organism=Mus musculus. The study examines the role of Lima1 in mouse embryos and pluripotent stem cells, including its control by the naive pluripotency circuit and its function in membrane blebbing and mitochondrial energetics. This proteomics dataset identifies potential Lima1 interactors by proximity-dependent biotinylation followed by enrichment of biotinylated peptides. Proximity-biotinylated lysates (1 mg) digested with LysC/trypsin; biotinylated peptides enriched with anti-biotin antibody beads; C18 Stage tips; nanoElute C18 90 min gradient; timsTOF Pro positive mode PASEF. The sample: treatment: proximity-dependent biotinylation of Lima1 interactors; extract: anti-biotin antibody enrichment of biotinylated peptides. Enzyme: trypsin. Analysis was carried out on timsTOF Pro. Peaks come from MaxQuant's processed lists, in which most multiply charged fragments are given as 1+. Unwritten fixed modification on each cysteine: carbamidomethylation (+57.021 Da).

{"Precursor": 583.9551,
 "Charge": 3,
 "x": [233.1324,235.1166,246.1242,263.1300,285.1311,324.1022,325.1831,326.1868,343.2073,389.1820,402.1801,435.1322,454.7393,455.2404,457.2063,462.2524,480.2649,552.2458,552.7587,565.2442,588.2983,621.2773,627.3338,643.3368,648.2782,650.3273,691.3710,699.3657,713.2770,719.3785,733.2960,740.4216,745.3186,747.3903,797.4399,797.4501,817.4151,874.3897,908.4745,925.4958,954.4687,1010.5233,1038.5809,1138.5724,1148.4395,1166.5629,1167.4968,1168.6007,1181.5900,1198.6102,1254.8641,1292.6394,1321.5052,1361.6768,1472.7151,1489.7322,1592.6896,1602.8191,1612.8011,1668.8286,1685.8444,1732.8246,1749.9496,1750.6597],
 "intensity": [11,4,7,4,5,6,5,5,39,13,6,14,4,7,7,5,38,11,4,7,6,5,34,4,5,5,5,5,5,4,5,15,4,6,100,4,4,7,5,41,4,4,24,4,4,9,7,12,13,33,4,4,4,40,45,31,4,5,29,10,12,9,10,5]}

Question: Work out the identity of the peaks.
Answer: {"y3+ +PAR": 343.2073, "y4+ +H": 480.2649, "y5+ +F": 627.3338, "y6+ +L": 740.4216, "y7+ +G": 797.4399, "y8+ +Q": 925.4958, "y9+ +L": 1038.5809, "y10+ +C": 1198.6102, "y11+ +Y": 1361.6768, "y12+ +Q": 1489.7322, "y13+ +L": 1602.8191, "b3+ +M(ox)LQ": 389.1820, "b4+ +Y": 552.2458, "y4-H2O+": 462.2524, "y8-NH3+": 908.4745, "y8-NH3++": 454.7393, "y10-NH3+": 1181.5900, "y12-NH3+": 1472.7151, "b3-CH4SO+": 325.1831, "b5-CH4SO+": 648.2782, "a2+": 233.1324, "int HP": 235.1166, "int FH": 285.1311, "int YC": 324.1022, "int CLQ": 402.1801, "int GLFH": 455.2404, "int LQYC": 565.2442}

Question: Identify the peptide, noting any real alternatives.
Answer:
1. M(ox)LQYCLQGLFHPAR - 0.99

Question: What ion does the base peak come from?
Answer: At m/z 797.4399: y7+, corresponding to the last 7 residues (GLFHPAR), charge 1+.

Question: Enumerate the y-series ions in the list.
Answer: y3, y4, y5, y6, y7, y8, y9, y10, y11, y12 and y13.